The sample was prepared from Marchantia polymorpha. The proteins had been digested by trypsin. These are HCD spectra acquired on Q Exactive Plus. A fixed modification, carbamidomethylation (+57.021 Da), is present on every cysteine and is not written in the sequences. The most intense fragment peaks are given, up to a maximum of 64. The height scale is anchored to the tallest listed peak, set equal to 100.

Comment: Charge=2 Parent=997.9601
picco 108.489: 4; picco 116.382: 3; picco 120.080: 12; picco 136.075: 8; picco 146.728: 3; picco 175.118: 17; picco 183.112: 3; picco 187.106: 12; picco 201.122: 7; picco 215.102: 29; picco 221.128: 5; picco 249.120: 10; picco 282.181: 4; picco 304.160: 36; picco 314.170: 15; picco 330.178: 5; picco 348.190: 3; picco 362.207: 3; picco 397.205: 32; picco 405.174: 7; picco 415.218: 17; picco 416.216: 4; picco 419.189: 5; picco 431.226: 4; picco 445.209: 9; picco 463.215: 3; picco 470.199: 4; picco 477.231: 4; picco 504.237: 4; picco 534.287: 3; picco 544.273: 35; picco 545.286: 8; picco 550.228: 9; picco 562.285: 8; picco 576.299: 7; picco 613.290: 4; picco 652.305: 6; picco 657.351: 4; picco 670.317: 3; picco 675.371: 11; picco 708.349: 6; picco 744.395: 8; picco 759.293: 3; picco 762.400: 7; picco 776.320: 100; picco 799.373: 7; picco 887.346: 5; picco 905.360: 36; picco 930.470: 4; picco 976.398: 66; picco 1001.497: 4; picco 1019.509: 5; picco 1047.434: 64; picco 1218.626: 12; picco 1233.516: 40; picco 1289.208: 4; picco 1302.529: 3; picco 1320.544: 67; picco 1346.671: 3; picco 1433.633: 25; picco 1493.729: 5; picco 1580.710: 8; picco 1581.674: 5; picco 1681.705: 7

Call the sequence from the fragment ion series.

In neutral form, the 2+ precursor at m/z 997.9601 has a mass of 1993.906 Da.

y series | from C-terminus | start H2O + H+ (19.018):
y1 175.118: +156.100 = R
y2 304.160: +129.042 = E
y3 419.189: +115.029 = D
y4 550.228: +131.039 = M
y6 776.320: +226.092 = a gap that fits E + P (order open)
y7 905.360: +129.040 = E
y8 976.398: +71.038 = A
y9 1047.434: +71.036 = A
y10 1233.516: +186.082 = W
y11 1320.544: +87.028 = S
y12 1433.633: +113.089 = L/I
y13 1580.710: +147.077 = F
Mass difference, last y ion to MH+: 414.20 = a gap that this step does not resolve

From the N-terminus, the b series, with one proton (1.007) as its origin:
b2 215.102: +214.095 = a gap that fits D + V (order open)
b3 314.170: +99.068 = V
b4 415.218: +101.048 = T
b5 562.285: +147.067 = F
b6 675.371: +113.086 = L/I
b7 762.400: +87.029 = S
b9 1019.509: +257.109 = a gap that fits A + W, or E + Q (order open)

The steps fix [214.095 Da]VTFLSWAAE[226.092 Da]MDER, where a mass stands for residues that they leave open. L is written for L/I.

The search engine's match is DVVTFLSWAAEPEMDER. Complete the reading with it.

The gap of 214.095 is DV, calculated 214.095.
The gap of 226.092 is PE, calculated 226.095.
The peptide's calculated mass is 1993.909 Da.

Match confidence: 99%
Annotated peaks:
m/z 175.12: y1+ +R
m/z 304.16: y2+ +E
m/z 419.19: y3+ +D
m/z 550.23: y4+ +M
m/z 776.32: y6+ +PE
m/z 905.36: y7+ +E
m/z 976.40: y8+ +A
m/z 1047.43: y9+ +A
m/z 1233.52: y10+ +W
m/z 1320.54: y11+ +S
m/z 1433.63: y12+ +L
m/z 1580.71: y13+ +F
m/z 215.10: b2+ +DV
m/z 314.17: b3+ +V
m/z 415.22: b4+ +T
m/z 562.29: b5+ +F
m/z 675.37: b6+ +L
m/z 762.40: b7+ +S
m/z 1019.51: b9+ +WA
m/z 759.29: y6-NH3+
m/z 887.35: y7-H2O+
m/z 1302.53: y11-H2O+
m/z 397.21: b4-H2O+
m/z 544.27: b5-H2O+
m/z 657.35: b6-H2O+
m/z 744.40: b7-H2O+
m/z 930.47: b8-H2O+
m/z 1001.50: b9-H2O+
m/z 187.11: a2+
m/z 534.29: a5+
m/z 183.11: int. VT-H2O
m/z 201.12: int. VT
m/z 221.13: int. TF-CO
m/z 249.12: int. TF
m/z 330.18: int. VTF-H2O
m/z 348.19: int. VTF
m/z 362.21: int. TFL
m/z 120.08: immonium F